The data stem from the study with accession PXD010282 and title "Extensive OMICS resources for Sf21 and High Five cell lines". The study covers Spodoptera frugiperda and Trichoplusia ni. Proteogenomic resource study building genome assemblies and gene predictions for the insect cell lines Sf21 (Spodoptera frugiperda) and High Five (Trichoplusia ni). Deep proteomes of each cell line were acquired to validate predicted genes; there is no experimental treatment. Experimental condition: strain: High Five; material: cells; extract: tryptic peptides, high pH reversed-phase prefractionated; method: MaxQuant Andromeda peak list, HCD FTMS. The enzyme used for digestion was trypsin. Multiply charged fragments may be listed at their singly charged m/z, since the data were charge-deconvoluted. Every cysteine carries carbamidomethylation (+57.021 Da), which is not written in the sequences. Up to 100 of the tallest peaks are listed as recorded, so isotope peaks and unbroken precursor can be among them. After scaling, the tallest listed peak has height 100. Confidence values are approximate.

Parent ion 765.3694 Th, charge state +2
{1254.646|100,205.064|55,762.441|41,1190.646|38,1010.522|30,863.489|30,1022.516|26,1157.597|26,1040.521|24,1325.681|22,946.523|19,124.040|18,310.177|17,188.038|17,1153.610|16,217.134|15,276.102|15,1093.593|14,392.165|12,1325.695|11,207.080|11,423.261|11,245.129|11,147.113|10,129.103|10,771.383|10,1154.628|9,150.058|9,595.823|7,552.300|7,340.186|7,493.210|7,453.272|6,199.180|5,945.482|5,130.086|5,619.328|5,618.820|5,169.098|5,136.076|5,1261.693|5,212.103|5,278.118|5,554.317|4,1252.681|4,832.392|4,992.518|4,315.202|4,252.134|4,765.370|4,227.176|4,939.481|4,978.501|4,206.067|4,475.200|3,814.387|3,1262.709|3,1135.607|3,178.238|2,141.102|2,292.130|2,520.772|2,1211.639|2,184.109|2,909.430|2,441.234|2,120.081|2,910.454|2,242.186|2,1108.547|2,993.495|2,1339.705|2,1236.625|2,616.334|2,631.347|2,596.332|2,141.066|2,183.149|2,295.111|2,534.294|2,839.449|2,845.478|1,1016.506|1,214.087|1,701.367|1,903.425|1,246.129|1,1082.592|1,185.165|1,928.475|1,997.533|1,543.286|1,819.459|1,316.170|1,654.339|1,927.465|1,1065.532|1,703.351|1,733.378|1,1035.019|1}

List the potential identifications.
GM(ox)APFM(ox)TPIELYK
Confidence in the match: 0.99

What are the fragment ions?
120.081 (imm. F) | 129.103 (y1-H2O) | 130.086 (y1-NH3) | 136.076 (imm. Y) | 141.066 (b2-CH4SO) | 141.102 (int(AP-CO)) | 147.113 (y1) | 169.098 (int(AP)) | 205.064 (b2) | 206.067 (b2 iso1) | 212.103 (b3-CH4SO) | 217.134 (int(PF-CO)) | 245.129 (int(PF)) | 276.102 (b3) | 295.111 (int(FM(ox))) | 310.177 (y2) | 340.186 (int(PIE)) | 392.165 (int(PFM(ox))) | 423.261 (y3) | 441.234 (int(TPIE)) | 453.272 (int(PIEL)) | 493.210 (int(PFM(ox)T)) | 534.294 (y4-H2O) | 552.300 (y4) | 616.334 (int(PIELY)) | 618.820 (y10-H2O++) | 654.339 (y11-H2O++) | 703.351 (int(PFM(ox)TPI)) | 733.378 (precursor-CH4SO++) | 762.441 (y6) | 765.370 (precursor++) | 845.478 (y7-H2O) | 863.489 (y7) | 946.523 (y8-CH4SO) | 992.518 (y8-H2O) | 993.495 (y8-NH3) | 1010.522 (y8) | 1093.593 (y9-CH4SO) | 1157.597 (y9) | 1190.646 (y10-CH4SO) | 1236.625 (y10-H2O) | 1254.646 (y10) | 1261.693 (y11-CH4SO) | 1325.681 (y11)

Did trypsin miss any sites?
Missed sites: 0.

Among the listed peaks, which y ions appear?
y1, y2, y3, y4, y6, y7, y8, y9, y10 and y11.

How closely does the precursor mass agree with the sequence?
A theoretical m/z of 765.3726 puts the error at -4.1 ppm.

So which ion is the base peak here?
m/z 1254.646 = y10; the last 10 residues (PFMTPIELYK), charge 1+.